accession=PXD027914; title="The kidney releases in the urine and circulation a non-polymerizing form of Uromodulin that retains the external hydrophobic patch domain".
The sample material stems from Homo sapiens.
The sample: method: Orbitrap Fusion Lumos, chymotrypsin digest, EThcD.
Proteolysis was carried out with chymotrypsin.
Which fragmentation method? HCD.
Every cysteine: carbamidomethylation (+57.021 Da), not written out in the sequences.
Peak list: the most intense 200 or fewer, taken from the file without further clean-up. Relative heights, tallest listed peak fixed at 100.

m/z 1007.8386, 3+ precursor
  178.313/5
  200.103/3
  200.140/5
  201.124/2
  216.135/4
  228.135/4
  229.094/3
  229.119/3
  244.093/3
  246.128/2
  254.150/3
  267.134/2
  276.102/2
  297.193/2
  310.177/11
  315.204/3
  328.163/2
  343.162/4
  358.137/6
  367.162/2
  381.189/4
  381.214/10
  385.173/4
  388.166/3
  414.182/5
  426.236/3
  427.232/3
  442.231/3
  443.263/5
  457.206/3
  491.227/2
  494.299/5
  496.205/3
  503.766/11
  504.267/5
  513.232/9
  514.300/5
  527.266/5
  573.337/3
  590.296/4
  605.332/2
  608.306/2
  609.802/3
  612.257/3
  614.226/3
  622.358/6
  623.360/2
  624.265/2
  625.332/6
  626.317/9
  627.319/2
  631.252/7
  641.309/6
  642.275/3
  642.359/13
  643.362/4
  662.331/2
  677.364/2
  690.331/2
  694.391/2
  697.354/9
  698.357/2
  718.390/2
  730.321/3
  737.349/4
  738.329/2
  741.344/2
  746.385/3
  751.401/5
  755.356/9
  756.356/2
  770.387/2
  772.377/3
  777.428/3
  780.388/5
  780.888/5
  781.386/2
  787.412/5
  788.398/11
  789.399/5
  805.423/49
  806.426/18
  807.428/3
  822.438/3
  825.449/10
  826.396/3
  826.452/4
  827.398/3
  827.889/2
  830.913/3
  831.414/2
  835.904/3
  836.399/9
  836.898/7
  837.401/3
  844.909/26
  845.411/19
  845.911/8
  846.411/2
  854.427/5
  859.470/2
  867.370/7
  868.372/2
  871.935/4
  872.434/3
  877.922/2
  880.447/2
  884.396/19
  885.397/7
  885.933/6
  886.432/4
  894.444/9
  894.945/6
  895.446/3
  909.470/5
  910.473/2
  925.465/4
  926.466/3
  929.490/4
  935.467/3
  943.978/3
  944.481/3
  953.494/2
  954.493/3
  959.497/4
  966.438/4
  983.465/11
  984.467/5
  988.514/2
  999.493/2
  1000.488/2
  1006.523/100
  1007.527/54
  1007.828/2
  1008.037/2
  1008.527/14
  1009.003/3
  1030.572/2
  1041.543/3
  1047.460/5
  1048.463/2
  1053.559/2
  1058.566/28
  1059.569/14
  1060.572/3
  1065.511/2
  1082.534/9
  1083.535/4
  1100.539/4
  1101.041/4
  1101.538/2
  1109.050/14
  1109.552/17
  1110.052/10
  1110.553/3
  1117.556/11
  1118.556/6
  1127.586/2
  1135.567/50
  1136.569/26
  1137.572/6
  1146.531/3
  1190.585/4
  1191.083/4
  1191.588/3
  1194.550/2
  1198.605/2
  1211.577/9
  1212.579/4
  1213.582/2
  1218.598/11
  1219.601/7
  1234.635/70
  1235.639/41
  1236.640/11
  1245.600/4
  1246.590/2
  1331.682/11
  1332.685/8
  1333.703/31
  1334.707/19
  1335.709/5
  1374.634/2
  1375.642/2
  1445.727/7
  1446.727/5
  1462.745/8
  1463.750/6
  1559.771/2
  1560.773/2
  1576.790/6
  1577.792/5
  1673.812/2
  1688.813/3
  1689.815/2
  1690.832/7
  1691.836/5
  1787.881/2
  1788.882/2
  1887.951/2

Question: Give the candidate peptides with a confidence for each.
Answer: SKVQAQYPGVCINNEVVEPSAEQIAKY - 99%

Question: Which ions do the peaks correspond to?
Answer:
200.103: int QA
200.140: int AK
201.124: int EV-CO
216.135: b_2
228.135: int VQ
229.094: int NN
229.119: int EV
244.093: int NE
254.150: int PGV
297.193: b_3-H2O
310.177: y_2
315.204: b_3
328.163: int QAQ
343.162: int NEV
358.137: int NNE
381.214: y_3
385.173: int EPSA
388.166: int CIN
414.182: int PGVC
426.236: b_4-NH3
427.232: int VQAQ
442.231: int NEVV
443.263: b_4
457.206: int NNEV
491.227: int QAQY
494.299: y_4
503.766: y_9++
504.267: y_9++ M+1
513.232: int PSAEQ
514.300: b_5
527.266: int PGVCI
605.332: y_5-NH3
609.802: b_11++
622.358: y_5
623.360: y_5 M+1
625.332: b_6-NH3
626.317: int PSAEQI
627.319: int PSAEQI M+1
641.309: int PGVCIN
642.359: b_6
643.362: b_6 M+1
751.401: y_6
777.428: a_7
780.388: b_14++
780.888: b_14++ M+1
781.386: b_14++ M+2
787.412: b_7-H2O
788.398: b_7-NH3
789.399: b_7-NH3 M+1
805.423: b_7
806.426: b_7 M+1
807.428: b_7 M+2
822.438: y_7
835.904: b_15-H2O++
836.399: b_15-NH3++
836.898: b_15-NH3++ M+1
837.401: b_15-NH3++ M+2
844.909: b_15++
845.411: b_15++ M+1
845.911: b_15++ M+2
846.411: b_15++ M+3
885.933: b_16-NH3++
886.432: b_16-NH3++ M+1
894.444: b_16++
894.945: b_16++ M+1
895.446: b_16++ M+2
909.470: y_8
910.473: y_8 M+1
935.467: b_17-NH3++
943.978: b_17++
944.481: b_17++ M+1
959.497: b_9
988.514: y_9-H2O
999.493: b_18-H2O++
1030.572: a_10
1041.543: b_10-NH3
1058.566: b_10
1059.569: b_10 M+1
1060.572: b_10 M+2
1100.539: b_20++
1101.041: b_20++ M+1
1101.538: b_20++ M+2
1109.050: y_20++
1109.552: y_20++ M+1
1110.052: y_20++ M+2
1110.553: y_20++ M+3
1117.556: y_10-H2O
1118.556: y_10-H2O M+1
1135.567: y_10
1136.569: y_10 M+1
1137.572: y_10 M+2
1190.585: y_21++
1191.083: y_21++ M+1
1191.588: y_21++ M+2
1218.598: b_11
1219.601: b_11 M+1
1234.635: y_11
1235.639: y_11 M+1
1236.640: y_11 M+2
1245.600: y_22-H2O++
1331.682: b_12
1332.685: b_12 M+1
1333.703: y_12
1334.707: y_12 M+1
1335.709: y_12 M+2
1445.727: b_13
1446.727: b_13 M+1
1462.745: y_13
1463.750: y_13 M+1
1559.771: b_14
1560.773: b_14 M+1
1576.790: y_14
1577.792: y_14 M+1
1673.812: y_15-NH3
1688.813: b_15
1689.815: b_15 M+1
1690.832: y_15
1691.836: y_15 M+1
1787.881: b_16
1788.882: b_16 M+1